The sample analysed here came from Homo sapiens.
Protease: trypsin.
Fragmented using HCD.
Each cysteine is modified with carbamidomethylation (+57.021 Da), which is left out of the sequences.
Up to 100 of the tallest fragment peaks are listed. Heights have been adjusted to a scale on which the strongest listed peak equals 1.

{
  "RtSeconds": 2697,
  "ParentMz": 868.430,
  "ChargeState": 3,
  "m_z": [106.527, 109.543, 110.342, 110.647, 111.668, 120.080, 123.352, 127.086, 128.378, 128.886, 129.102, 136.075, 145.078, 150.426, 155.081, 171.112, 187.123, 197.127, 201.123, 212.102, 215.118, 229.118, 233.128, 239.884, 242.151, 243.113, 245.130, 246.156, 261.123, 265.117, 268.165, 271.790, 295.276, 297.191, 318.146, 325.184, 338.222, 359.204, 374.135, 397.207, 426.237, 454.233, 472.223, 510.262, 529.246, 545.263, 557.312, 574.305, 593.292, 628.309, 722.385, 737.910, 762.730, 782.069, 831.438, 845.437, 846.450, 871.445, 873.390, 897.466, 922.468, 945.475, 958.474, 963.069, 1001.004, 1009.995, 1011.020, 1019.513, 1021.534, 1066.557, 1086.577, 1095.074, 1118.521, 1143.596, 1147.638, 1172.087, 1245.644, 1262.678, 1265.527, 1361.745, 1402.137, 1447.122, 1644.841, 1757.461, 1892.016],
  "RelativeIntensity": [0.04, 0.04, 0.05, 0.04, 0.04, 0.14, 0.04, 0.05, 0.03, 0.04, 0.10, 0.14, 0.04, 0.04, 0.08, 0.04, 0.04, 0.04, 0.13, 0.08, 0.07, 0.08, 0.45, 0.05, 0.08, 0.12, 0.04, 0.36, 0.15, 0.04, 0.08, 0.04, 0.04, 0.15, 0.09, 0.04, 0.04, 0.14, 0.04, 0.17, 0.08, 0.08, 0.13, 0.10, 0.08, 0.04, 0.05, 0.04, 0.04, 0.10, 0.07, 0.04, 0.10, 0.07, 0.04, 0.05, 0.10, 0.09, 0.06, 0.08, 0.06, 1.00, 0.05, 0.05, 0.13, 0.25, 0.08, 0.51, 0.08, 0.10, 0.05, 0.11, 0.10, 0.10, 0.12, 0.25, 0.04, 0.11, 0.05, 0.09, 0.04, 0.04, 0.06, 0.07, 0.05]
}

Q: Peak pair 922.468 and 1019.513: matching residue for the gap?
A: Spacing 97.045 -> proline (P), residue mass 97.053.

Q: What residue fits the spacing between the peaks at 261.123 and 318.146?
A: Gap: 57.023 | Match: glycine (G) | Residue mass: 57.021

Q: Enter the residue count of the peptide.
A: Residue count: 24.

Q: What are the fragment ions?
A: y(2) +AR (246.156), y(6) (722.385), y(8) +AE (922.468), y(9) +P (1019.513), y(9)++ (510.262), y(10)++ +K (574.305), y(13)++ +IVD (737.910), y(17)++ (945.475), y(18)++ +E (1009.995), y(19)++ +L (1066.557), y(21)++ +PG (1143.596), y(22)++ +G (1172.087), y(23)++ +F (1245.644), b(2) +(ac)-AF (261.123), b(3) +G (318.146), b(5) +PG (472.223), y(5)-H2O (557.312), y(18)-H2O++ (1001.004), b(2)-H2O (243.113), a(2) (233.128), int. GP-CO (127.086), int. GP (155.081), int. GL (171.112), int. ID-CO (201.123), int. GPG (212.102), int. ID (229.118), int. PGL (268.165), int. KPA (297.191), int. PGLE (397.207), int. KPAE (426.237), int. PTGCI (529.246), int. PTGCIV (628.309), immonium F (120.080)

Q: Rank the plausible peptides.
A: (ac)-AFGPGLEPTGCIVDKPAEFTIDAR [confident]

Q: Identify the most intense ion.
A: The signal at m/z 945.475 corresponds to y(17)++, namely the last 17 residues (PTGCIVDKPAEFTIDAR), charge 2+.

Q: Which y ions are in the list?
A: y2, y6, y8, y9, y10, y13, y17, y18, y19, y21, y22 and y23.